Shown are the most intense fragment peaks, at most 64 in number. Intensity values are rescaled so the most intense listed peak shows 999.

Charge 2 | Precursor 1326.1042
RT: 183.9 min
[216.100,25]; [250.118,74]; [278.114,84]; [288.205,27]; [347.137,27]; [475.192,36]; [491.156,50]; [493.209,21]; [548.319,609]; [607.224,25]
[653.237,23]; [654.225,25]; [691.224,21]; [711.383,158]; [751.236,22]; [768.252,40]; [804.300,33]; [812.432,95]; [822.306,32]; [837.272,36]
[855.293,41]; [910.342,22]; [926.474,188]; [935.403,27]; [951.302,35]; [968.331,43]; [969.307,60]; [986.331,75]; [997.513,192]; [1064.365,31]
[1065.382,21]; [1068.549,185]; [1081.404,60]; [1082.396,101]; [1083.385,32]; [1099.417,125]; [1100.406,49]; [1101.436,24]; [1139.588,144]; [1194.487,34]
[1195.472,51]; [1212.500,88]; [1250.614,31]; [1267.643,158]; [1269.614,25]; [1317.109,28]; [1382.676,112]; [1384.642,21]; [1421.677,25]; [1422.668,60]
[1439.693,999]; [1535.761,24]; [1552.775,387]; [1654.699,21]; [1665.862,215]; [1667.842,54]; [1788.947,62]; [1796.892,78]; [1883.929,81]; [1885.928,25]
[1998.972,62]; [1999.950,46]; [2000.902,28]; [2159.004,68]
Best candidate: NYSQC(cam)DSMLIGDQAAANTYPYIR (almost certain)
Formula: C113H171N31O39S2
Monoisotopic mass: 2650.1792 Da
Precursor mass error: +5.5 ppm
Share of listed intensity explained: 89%
Bonds covered: 18 of 22
Residues whose order the peaks leave open: N1-Y2, S3-Q4, P20-Y21, I22-R23
Marked peaks:
[216.100,25] (int(SQ)); [250.118,74] (a2); [278.114,84] (b2); [288.205,27] (y2); [347.137,27] (b3-H2O); [475.192,36] (b4-H2O); [491.156,50] (int(SQC(cam)D)); [493.209,21] (b4); [548.319,609] (y4); [607.224,25] (unknown)
[653.237,23] (b5); [654.225,25] (unknown); [691.224,21] (unknown); [711.383,158] (y5); [751.236,22] (b6-NH3); [768.252,40] (b6); [804.300,33] (unknown); [812.432,95] (y6); [822.306,32] (unknown); [837.272,36] (b7-H2O)
[855.293,41] (b7); [910.342,22] (unknown); [926.474,188] (y7); [935.403,27] (unknown); [951.302,35] (unknown); [968.331,43] (b8-H2O); [969.307,60] (b8-NH3); [986.331,75] (b8); [997.513,192] (y8); [1064.365,31] (unknown)
[1065.382,21] (unknown); [1068.549,185] (y9); [1081.404,60] (b9-H2O); [1082.396,101] (b9-NH3); [1083.385,32] (unknown); [1099.417,125] (b9); [1100.406,49] (unknown); [1101.436,24] (unknown); [1139.588,144] (y10); [1194.487,34] (b10-H2O)
[1195.472,51] (b10-NH3); [1212.500,88] (b10); [1250.614,31] (y11-NH3); [1267.643,158] (y11); [1269.614,25] (unknown); [1317.109,28] (precursor-H2O^2+); [1382.676,112] (y12); [1384.642,21] (unknown); [1421.677,25] (y13-H2O); [1422.668,60] (y13-NH3)
[1439.693,999] (y13); [1535.761,24] (y14-NH3); [1552.775,387] (y14); [1654.699,21] (b15); [1665.862,215] (y15); [1667.842,54] (unknown); [1788.947,62] (unknown); [1796.892,78] (y16); [1883.929,81] (y17); [1885.928,25] (unknown)
[1998.972,62] (y18); [1999.950,46] (unknown); [2000.902,28] (unknown); [2159.004,68] (y19)

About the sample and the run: The sample: organism: Synechococcus; treatment: cyanophage infection. Proteins were cut into peptides with trypsin. Instrument: Q Exactive, HCD.